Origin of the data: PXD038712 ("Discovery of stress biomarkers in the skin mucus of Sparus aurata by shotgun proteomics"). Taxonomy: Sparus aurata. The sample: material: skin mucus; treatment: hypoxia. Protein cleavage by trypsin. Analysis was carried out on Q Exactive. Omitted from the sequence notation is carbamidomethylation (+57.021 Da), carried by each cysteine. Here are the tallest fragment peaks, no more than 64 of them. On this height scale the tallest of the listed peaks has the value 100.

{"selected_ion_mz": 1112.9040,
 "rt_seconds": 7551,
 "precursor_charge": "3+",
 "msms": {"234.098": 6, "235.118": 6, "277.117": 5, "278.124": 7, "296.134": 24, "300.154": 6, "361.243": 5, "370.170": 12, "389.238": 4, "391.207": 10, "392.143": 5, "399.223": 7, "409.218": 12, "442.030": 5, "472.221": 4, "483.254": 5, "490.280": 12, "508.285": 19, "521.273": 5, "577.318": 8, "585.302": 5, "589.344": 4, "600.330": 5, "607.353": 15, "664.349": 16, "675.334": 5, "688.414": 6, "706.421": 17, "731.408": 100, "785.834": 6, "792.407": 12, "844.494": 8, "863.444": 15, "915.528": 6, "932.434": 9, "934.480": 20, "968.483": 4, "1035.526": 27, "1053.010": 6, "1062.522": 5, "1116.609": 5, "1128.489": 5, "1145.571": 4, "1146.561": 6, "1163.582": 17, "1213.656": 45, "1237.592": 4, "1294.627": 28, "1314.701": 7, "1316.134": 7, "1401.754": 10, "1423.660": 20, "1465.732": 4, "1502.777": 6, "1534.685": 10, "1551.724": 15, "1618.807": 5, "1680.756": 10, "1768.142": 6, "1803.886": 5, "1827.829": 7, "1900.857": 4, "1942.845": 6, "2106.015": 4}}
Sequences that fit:
1. GHTLVVVPHLTESYGQ[Deamidated]DTSTPSNAIPLCTLK - fair
2. GHTLVVVPHLTESYGQDTSTPSNAIPLCTLK picked at isotope +1 - speculative
Either deamidation, or the instrument picked a heavier isotope.
Neutral mass: 3335.690 Da
Annotation (best match): 235.118 PH internal; 278.124 b3-H2O; 296.134 b3; 361.243 y3; 370.170 PSNA internal; 391.207 b4-H2O; 409.218 b4; 472.221 PLCT internal; 483.254 PSNAI internal; 490.280 b5-H2O; 508.285 b5; 521.273 y4; 585.302 PLCTL internal; 589.344 b6-H2O; 607.353 b6; 688.414 b7-H2O; 706.421 b7; 731.408 y6; 844.494 y7; 915.528 y8; 1062.522 b20^2+; 1116.609 y10; 1213.656 y11; 1294.627 b25-H2O^2+; 1314.701 y12; 1316.134 y24^2+; 1502.777 y14; 1803.886 y17; 2106.015 b20-H2O